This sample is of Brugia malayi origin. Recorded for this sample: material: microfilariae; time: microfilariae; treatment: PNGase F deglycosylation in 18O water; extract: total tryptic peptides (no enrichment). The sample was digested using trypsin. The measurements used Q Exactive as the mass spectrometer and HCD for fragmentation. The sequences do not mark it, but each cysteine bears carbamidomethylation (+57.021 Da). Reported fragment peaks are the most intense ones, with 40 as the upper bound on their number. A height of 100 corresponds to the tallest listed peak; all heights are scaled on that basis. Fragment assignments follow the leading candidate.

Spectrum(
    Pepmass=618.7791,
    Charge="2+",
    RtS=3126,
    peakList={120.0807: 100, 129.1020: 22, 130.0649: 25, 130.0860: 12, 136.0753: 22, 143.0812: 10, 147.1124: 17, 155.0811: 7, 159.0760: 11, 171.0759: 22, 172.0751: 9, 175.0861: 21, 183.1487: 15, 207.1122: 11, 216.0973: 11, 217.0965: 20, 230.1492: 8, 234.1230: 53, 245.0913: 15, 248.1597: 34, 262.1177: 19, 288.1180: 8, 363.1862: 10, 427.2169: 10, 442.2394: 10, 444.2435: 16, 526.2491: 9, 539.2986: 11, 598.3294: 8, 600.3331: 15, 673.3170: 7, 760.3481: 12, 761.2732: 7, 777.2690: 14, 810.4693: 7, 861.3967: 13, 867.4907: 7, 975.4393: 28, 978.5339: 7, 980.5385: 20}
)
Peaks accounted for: [(120.0807, "immonium F"), (129.1020, "y1-H2O+"), (130.0860, "y1-NH3+"), (136.0753, "immonium Y"), (147.1124, "y1+"), (216.0973, "int(NT)"), (230.1492, "y2-H2O+"), (234.1230, "a2+"), (245.0913, "b2-NH3+"), (248.1597, "y2+"), (262.1177, "b2+"), (363.1862, "y3+"), (526.2491, "y4+"), (673.3170, "y5+"), (760.3481, "y6+"), (861.3967, "y7+"), (975.4393, "y8+")]
Proposed sequence: NFNTSFYDTK
Confidence in the match: very high
Modifications: none; Molecular formula: C56H77N13O19; Mass error: -1.8 ppm; Share of listed intensity explained: 57%; Bond coverage: 8 of 9; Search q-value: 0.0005; Measured neutral mass: 1235.544 Da